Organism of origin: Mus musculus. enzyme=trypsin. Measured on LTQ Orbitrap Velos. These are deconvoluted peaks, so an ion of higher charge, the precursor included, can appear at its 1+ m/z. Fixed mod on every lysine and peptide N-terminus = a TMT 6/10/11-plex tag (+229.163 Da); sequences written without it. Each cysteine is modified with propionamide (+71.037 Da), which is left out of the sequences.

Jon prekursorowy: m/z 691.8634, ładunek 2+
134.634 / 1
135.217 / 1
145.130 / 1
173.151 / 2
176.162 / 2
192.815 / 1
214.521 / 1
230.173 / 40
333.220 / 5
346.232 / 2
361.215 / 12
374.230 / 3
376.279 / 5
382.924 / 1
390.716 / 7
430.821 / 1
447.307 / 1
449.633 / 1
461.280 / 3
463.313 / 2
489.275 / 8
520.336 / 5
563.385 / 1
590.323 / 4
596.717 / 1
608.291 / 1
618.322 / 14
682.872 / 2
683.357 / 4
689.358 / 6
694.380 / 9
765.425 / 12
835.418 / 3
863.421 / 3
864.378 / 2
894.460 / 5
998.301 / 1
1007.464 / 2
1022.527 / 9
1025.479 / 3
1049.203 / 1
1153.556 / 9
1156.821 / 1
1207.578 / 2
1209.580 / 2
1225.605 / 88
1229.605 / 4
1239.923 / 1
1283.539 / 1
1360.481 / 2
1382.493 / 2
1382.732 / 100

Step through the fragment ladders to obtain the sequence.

The 2+ precursor at m/z 691.8634 corresponds to a neutral mass of 1381.712 Da.

With water plus a proton (19.018) as the starting point, the y ladder from the C-terminus reads:
y1 376.279: +357.261 = K(+229.16)
y2 463.313: +87.034 = S
y3 520.336: +57.023 = G
y4 694.380: +174.044 = C(+71.04)
y5 765.425: +71.045 = A
y6 894.460: +129.035 = E
y7 1022.527: +128.067 = Q
Subtract the last y ion from the whole peptide (MH+): 360.19 = M with the terminal +229.16

b fragments, read from the N-terminus, starting with one proton (1.007):
b1 361.215: +360.208 = M with the terminal +229.16
b2 489.275: +128.060 = Q
b3 618.322: +129.047 = E
b4 689.358: +71.036 = A
b 1007.464: +318.106 = a gap, not read here
Between the last b ion and the whole peptide (MH+ - H2O): 357.24 = K(+229.16)

Matched to MQEACGSK, 1381.710 Da calc.

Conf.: very strong
Fragment ions: 376.279 y(1) +K; 463.313 y(2) +S; 520.336 y(3) +G; 694.380 y(4) +C; 765.425 y(5) +A; 894.460 y(6) +E; 1022.527 y(7) +Q; 361.215 b(1) +M; 489.275 b(2) +Q; 618.322 b(3) +E; 689.358 b(4) +A; 1007.464 b(7) +CGS; 333.220 a(1); 461.280 a(2); 590.323 a(3); 682.872 parent-18^2; 683.357 parent-17^2; 1382.732 parent; 230.173 tag ion